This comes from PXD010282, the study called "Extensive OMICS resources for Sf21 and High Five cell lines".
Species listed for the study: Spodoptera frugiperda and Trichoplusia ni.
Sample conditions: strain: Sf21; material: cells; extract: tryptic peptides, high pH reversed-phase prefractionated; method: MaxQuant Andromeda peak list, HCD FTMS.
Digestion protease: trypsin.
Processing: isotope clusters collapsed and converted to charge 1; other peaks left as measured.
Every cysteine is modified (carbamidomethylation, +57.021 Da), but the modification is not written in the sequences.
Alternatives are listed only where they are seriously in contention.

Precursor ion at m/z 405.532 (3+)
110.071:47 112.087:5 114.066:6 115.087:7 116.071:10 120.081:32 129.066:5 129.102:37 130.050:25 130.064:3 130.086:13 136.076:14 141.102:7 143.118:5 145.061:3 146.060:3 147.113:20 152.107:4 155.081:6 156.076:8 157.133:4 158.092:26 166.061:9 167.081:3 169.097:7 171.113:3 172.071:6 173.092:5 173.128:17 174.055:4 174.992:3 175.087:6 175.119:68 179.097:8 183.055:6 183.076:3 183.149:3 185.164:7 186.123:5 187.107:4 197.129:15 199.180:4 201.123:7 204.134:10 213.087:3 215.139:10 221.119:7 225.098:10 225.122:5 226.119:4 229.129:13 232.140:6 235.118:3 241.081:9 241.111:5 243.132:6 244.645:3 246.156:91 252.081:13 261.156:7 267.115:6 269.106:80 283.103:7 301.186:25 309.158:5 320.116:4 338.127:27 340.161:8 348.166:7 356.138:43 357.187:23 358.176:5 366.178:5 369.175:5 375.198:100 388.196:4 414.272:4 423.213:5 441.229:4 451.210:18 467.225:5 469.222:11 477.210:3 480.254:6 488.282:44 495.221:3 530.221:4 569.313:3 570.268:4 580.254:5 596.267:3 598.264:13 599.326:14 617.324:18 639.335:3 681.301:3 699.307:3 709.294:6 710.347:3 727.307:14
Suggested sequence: MHSLEELEAR
Probability correct: 0.99
Calculated mass: 1213.5761 Da; Matched intensity: 59%; Cleavages seen: 8 of 9; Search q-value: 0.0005; Precursor neutral mass: 1213.574 Da; Residues whose order the peaks leave open: M1-H2
Ion assignments: 175.12 is y1+ | 246.16 is y2+ | 375.20 is y3+ | 488.28 is y4+ | 244.65 is y4++ | 617.32 is y5+ | 269.11 is b2+ | 356.14 is b3+ | 469.22 is b4+ | 598.26 is b5+ | 727.31 is b6+ | 158.09 is y1-NH3+ | 229.13 is y2-NH3+ | 357.19 is y3-H2O+ | 179.10 is y3-H2O++ | 338.13 is b3-H2O+ | 451.21 is b4-H2O+ | 580.25 is b5-H2O+ | 709.29 is b6-H2O+ | 241.11 is a2+ | 441.23 is a4+ | 570.27 is a5+ | 699.31 is a6+ | 173.13 is SL-CO internal | 201.12 is SL internal | 215.14 is LE-CO internal | 225.10 is HS internal | 225.12 is LE-H2O internal | 243.13 is LE internal | 467.23 is HSLE internal | 110.07 is imm H | 112.09 is imm R-NH3